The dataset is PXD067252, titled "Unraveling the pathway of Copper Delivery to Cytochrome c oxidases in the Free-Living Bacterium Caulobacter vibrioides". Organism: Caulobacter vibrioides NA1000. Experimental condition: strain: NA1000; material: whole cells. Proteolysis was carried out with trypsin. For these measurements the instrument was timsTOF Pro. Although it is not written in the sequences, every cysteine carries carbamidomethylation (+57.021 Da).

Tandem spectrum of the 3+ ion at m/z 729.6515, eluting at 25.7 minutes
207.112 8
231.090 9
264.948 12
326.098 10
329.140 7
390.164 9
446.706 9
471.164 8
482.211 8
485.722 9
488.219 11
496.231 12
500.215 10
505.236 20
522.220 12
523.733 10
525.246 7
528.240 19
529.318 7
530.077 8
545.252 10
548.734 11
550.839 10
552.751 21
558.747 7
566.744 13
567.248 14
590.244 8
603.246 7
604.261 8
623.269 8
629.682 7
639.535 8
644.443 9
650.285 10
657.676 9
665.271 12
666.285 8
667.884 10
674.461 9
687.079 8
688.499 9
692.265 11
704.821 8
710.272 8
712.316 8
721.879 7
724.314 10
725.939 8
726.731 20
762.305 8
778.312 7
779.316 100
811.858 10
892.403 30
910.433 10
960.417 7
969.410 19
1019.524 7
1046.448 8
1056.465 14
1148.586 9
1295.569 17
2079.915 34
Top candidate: YDKEGPGGDAAAYINCPM(ox)NK (prob. 90%)
Formula: C92H139N25O33S2; Error: -3.7 ppm; Backbone bonds with an ion: 5 of 19; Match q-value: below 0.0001; Protein: Methylenetetrahydrofolate--tRNA-(uracil-5-)-methyltransferase TrmFO (trmFO, Q9A566); Location: 200-219; Stretches of unproven order: Y1-A12, P17-K20
Explained peaks: 390.164 -> y6(2+), 446.706 -> y7(2+), 488.219 -> y4-NH3, 505.236 -> y4, 522.220 -> b11-H2O(2+), 528.240 -> y8(2+), 566.744 -> b12(2+), 567.248 -> b12(2+)+i, 665.271 -> y5, 704.821 -> b14(2+), 712.316 -> y13-NH3(2+), 762.305 -> y6-NH3, 779.316 -> y6, 892.403 -> y7, 1295.569 -> b13